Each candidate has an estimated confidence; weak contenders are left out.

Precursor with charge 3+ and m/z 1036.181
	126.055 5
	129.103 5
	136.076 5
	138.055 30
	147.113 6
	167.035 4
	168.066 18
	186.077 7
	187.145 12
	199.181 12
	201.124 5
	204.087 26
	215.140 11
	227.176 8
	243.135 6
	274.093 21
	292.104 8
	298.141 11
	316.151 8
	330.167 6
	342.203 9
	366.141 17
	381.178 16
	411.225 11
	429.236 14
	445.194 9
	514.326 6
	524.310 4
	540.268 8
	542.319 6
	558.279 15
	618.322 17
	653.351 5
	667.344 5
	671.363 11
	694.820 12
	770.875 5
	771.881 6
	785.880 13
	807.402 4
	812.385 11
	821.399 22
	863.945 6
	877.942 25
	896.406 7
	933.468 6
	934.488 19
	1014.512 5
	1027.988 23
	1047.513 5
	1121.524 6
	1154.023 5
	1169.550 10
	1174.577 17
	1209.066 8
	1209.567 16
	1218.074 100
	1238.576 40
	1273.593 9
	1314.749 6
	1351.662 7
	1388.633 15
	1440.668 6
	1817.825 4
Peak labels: 129.103 is y(1)-H2O, 147.113 is y(1), 199.181 is a(2), 227.176 is b(2), 298.141 is int. LDS-H2O, 316.151 is int. LDS, 330.167 is int. SLE, 342.203 is b(3), 381.178 is int. EPPG, 411.225 is b(4)-H2O, 429.236 is b(4), 445.194 is int. DSLE, 514.326 is a(5), 524.310 is b(5)-H2O, 542.319 is b(5), 618.322 is y(5), 653.351 is b(6)-H2O, 671.363 is b(6), 694.820 is y(12)++, 933.468 is y(8), 1027.988 is y(19)++, 1169.550 is y(22)++, 1209.066 is y(23)-H2O++, 1209.567 is y(23)-NH3++, 1218.074 is y(23)++, 1273.593 is y(24)-H2O++, 1388.633 is y(12)
Sequences that fit:
#1 LLDSLEPPGEPGPSTNIPENDTVDGREEK with an M+1 precursor: 90%
PTMs: none | Theoretical neutral mass: 3104.4786 Da | Cleavages seen: 11 of 28 | Order not fixed by the main ion series: P8-E10, P11-I17, P18-D21, T22-D24, G25-E28

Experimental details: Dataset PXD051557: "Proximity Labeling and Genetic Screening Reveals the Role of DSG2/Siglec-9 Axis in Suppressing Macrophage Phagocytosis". Source organism: Homo sapiens. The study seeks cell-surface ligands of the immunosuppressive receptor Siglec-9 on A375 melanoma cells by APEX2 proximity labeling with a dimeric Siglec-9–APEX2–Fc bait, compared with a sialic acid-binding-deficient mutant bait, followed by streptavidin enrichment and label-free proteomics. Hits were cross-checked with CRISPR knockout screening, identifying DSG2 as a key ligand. Digestion was done with trypsin. For these measurements the instrument was Q Exactive and fragmentation was done by HCD.